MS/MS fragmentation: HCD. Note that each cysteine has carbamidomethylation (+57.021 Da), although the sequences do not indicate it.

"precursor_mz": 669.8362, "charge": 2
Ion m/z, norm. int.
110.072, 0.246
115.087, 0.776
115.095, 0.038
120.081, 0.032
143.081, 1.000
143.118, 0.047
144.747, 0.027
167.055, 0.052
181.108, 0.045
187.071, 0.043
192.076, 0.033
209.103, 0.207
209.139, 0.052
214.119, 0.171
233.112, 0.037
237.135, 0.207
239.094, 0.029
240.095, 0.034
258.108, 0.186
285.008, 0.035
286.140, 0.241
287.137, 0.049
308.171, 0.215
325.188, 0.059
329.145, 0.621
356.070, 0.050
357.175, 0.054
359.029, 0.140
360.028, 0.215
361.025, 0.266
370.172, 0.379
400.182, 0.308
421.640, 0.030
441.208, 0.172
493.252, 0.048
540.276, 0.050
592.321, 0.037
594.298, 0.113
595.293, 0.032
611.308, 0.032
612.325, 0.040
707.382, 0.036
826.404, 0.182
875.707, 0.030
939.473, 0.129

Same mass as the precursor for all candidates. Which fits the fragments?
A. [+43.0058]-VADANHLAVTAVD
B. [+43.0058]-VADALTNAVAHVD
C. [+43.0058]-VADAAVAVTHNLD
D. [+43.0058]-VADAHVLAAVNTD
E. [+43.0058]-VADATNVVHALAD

B, which is [+43.0058]-VADALTNAVAHVD. Ion types: b and y; matched: 6 for A, 10 for B, 5 for C, 5 for D and 5 for E.

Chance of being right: 99%
Labelled peaks: 110.072 = immonium H | 115.087 = a1 | 143.081 = b1 | 181.108 = internal AH-CO | 187.071 = internal AD | 209.103 = internal AH | 209.139 = internal HV-CO | 214.119 = b2 | 233.112 = y2 | 237.135 = internal HV | 258.108 = internal ADA | 287.137 = internal TNA | 308.171 = internal VAH | 329.145 = b3 | 370.172 = y3 | 400.182 = b4 | 441.208 = y4 | 540.276 = y5 | 611.308 = y6 | 826.404 = y8